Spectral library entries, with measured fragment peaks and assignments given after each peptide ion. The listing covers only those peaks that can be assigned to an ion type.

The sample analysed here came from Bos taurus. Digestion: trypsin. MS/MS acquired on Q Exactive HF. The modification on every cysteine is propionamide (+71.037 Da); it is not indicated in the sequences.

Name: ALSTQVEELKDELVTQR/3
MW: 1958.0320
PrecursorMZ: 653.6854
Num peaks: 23
157.133 100 a2
175.119 12 y1
185.129 41 b2
201.124 12 LS internal
229.117 7 VE internal
299.133 8 STQ-H2O internal
317.146 7 STQ internal
387.200 6 y3-NH3
404.226 25 y3
416.215 7 STQV internal
494.773 7 y8²⁺
503.292 16 y4
616.378 11 y5
680.358 19 y11²⁺
729.892 30 y12²⁺
745.416 13 y6
785.403 23 y13-NH3²⁺
844.444 19 y14²⁺
860.456 33 y7
887.962 74 y15²⁺
988.543 16 y8
1101.621 16 y9
1359.713 12 y11
Posterior probability: 99%

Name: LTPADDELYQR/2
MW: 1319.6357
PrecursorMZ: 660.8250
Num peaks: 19
141.102 21 PA-CO internal
169.097 18 PA internal
175.119 8 y1
187.144 20 a2
215.140 13 b2
284.124 8 PAD internal
303.177 4 y2
399.151 7 PADD internal
466.240 11 y3
528.194 4 PADDE internal
544.748 5 y9-H2O²⁺
553.759 100 y9²⁺
579.319 9 y4
604.282 4 y10²⁺
708.371 12 y5
823.391 11 y6
938.422 32 y7
1009.460 25 y8
1106.511 28 y9
Posterior probability: 99%

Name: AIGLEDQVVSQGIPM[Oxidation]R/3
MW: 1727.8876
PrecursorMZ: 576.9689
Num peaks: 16
157.134 73 a2
175.120 29 y1
185.129 31 b2
210.107 17 y3²⁺
242.150 23 b3
273.119 12 SQG internal
355.210 45 y3-CH4SO
419.207 100 y3
525.317 46 y5-CH4SO
589.317 64 y5
699.365 13 a7
717.373 13 y6
727.366 24 b7
740.404 63 y7-CH4SO
804.400 45 y7
826.432 26 b8
Posterior probability: 99%